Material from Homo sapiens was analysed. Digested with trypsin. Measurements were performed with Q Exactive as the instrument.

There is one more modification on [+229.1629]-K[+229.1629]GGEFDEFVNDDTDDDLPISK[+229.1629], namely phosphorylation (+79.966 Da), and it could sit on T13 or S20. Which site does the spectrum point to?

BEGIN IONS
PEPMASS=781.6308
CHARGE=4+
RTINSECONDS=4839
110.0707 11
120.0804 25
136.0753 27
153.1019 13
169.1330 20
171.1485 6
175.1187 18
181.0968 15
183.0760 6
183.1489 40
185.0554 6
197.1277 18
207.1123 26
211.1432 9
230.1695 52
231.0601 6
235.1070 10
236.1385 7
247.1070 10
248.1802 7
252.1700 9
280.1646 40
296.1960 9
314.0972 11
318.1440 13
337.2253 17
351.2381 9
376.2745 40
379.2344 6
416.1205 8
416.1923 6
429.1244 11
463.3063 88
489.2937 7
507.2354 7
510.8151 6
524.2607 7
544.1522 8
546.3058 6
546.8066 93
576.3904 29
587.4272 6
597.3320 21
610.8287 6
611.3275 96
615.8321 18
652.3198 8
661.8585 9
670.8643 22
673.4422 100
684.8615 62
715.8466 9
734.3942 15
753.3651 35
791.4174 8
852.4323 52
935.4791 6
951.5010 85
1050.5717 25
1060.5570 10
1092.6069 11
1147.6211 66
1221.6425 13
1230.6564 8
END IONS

T13 is the modified position, so the peptide reads [+229.1629]-K[+229.1629]GGEFDEFVNDDT[+79.9663]DDDLPISK[+229.1629]. It is T13, and not S20, that fits y2 at 463.3063, y3 at 576.3904 and y4 at 673.4422.

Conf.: 0.99
Assigned peaks: immonium F (120.0804), int(LP-CO) (183.1489), int(LP) (211.1432), cleaved tag (230.1695), int(DD) (231.0601), y4++ (337.2253), b3++ (351.2381), y1 (376.2745), y2 (463.3063), b5++ (489.2937), b6++ (546.8066), y3 (576.3904), b1 (587.4272), b7++ (611.3275), y4 (673.4422), b8++ (684.8615), b9++ (734.3942), b10++ (791.4174), b6 (1092.6069), b7 (1221.6425)